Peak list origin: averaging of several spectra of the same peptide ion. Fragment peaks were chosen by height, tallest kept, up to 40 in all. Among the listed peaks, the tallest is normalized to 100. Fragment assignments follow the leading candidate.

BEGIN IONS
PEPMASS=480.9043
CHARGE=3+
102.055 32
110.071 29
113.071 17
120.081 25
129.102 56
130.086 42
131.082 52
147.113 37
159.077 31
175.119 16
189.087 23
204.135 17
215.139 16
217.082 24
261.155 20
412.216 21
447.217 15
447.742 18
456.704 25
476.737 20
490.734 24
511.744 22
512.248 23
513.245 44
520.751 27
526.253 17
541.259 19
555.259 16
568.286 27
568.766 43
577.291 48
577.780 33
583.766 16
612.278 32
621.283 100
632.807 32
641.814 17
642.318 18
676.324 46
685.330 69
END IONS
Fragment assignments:
147.113,y1 +K
204.135,y2 +G
261.155,y3 +G
131.082,y3++
520.751,y10++
577.291,y11++ +I
641.814,y12++ +E
685.330,y13++ +S
159.077,b2 +AS
129.102,y1-H2O
130.086,y1-NH3
511.744,y10-H2O++
512.248,y10-NH3++
568.286,y11-H2O++
632.807,y12-H2O++
676.324,y13-H2O++
541.259,b6-H2O
189.087,SE-CO internal
217.082,SE internal
102.055,immonium E
642.318,y12++ 13C
Peptide: ASEISALIVEEGGK and a potassium ion in place of a proton (+37.956 Da), position not fixed by the fragments
Est. probability: 99%

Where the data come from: The sample was taken from Escherichia coli. Fragmentation = HCD.